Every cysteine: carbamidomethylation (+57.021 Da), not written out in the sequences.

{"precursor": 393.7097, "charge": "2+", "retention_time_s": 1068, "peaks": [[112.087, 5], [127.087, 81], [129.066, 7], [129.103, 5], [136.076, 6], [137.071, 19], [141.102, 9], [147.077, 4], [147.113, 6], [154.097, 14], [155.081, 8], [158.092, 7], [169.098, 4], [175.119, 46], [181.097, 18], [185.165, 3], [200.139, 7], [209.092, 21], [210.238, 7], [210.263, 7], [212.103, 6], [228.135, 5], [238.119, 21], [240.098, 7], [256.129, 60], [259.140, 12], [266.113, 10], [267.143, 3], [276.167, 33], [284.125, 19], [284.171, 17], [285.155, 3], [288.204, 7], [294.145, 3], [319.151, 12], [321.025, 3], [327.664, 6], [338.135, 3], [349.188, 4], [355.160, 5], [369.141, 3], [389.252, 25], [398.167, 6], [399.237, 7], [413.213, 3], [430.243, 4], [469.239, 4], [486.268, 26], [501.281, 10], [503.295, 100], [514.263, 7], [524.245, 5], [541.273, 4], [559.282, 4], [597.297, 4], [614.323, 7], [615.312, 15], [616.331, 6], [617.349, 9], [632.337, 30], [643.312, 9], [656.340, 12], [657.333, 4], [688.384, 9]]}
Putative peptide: GPENTLR (0.98)
Calculated mass: 785.4032 Da; Precursor mass error: +2.1 ppm; Intensity explained: 56%; Bonds covered: 5 of 6; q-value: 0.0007; Source protein: E3 ubiquitin-protein ligase MYCBP2 (MYCBP2, O75592); Position in protein: 3857-3863; Species: Homo sapiens; Residues the ladder does not order: G1-P2
What each peak is:
112.09  immonium R-17
127.09  a2
137.07  b2-18
155.08  b2
158.09  y1-17
175.12  y1
256.13  a3
266.11  b3-18
284.13  b3
288.20  y2
389.25  y3
398.17  b4
486.27  y4-17
503.30  y4
614.32  y5-18
615.31  y5-17
632.34  y5

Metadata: Source species: Homo sapiens. The digesting enzyme was trypsin. Instrument used: LTQ Orbitrap. Fragmentation used: HCD.